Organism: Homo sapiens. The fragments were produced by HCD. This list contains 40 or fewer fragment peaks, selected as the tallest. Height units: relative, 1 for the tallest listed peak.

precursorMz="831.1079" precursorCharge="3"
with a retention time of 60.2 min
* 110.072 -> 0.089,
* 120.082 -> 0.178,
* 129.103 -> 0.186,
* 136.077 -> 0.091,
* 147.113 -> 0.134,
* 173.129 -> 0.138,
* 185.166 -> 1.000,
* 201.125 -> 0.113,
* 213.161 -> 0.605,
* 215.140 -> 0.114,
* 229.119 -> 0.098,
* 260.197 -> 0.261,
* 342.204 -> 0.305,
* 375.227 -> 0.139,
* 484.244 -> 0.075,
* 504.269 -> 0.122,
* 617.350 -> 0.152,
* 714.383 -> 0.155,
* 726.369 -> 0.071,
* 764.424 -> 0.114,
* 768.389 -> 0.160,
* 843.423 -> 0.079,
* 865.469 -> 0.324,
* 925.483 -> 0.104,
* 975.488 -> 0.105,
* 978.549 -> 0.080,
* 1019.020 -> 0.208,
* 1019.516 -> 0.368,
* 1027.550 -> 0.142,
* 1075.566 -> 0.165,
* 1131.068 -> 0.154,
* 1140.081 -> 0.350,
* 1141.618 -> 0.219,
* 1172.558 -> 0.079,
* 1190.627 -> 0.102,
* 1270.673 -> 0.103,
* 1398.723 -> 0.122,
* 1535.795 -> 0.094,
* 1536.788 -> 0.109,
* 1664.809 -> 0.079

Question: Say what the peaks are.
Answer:
m/z 147.113: y1
m/z 260.197: y2
m/z 375.227: y3
m/z 504.269: y4
m/z 617.350: y5
m/z 764.424: y6
m/z 865.469: y7
m/z 978.549: y8
m/z 1141.618: y9
m/z 1270.673: y10
m/z 1398.723: y11
m/z 1535.795: y12
m/z 768.389: y12(2+)
m/z 1664.809: y13
m/z 975.488: y16(2+)
m/z 1019.020: y17(2+)
m/z 1075.566: y18(2+)
m/z 1140.081: y19(2+)
m/z 213.161: b2
m/z 342.204: b3
m/z 129.103: y1-H2O
m/z 1131.068: y19-H2O(2+)
m/z 185.166: a2
m/z 173.129: int LS-CO
m/z 201.125: int LS
m/z 215.140: int IT
m/z 229.119: int VE
m/z 110.072: immonium H
m/z 120.082: immonium F
m/z 136.077: immonium Y
m/z 1019.516: y17(2+)+i
m/z 1536.788: y12+i

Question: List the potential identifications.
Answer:
#1 LVELSTALEHQEYITFLEDLK (99%)